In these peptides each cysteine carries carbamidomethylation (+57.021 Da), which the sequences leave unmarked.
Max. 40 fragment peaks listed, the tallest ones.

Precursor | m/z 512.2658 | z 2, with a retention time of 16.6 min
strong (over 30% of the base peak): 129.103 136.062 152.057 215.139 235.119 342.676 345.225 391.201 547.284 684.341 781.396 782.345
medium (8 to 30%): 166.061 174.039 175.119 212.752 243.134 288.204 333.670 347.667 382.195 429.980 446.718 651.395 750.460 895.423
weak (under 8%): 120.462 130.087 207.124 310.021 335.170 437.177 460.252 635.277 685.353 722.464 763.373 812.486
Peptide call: IEPHSDGLR
Certainty: 0.99
Share of listed intensity explained: 63% | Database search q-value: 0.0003 | Taxon: Brucella abortus | Neutral mass: 1022.517 Da | Residues whose order the peaks leave open: I1-E2
Peak annotations: y1+ 175.119 | y2+ 288.204 | y3+ 345.225 | y4+ 460.252 | y5+ 547.284 | y6+ 684.341 | y6++ 342.676 | y7+ 781.396 | y7++ 391.201 | b2+ 243.134 | y6-H2O++ 333.670 | y7-H2O++ 382.195 | y8-H2O++ 446.718 | a2+ 215.139 | internal-PH-CO 207.124 | internal-PH 235.119 | internal-PHSD 437.177

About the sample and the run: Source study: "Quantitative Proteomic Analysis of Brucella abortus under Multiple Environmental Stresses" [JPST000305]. Organism(s): Brucella abortus. Sample conditions: strain: 104-M; material: cells. Digestion: trypsin. Instrument for these spectra: Q Exactive.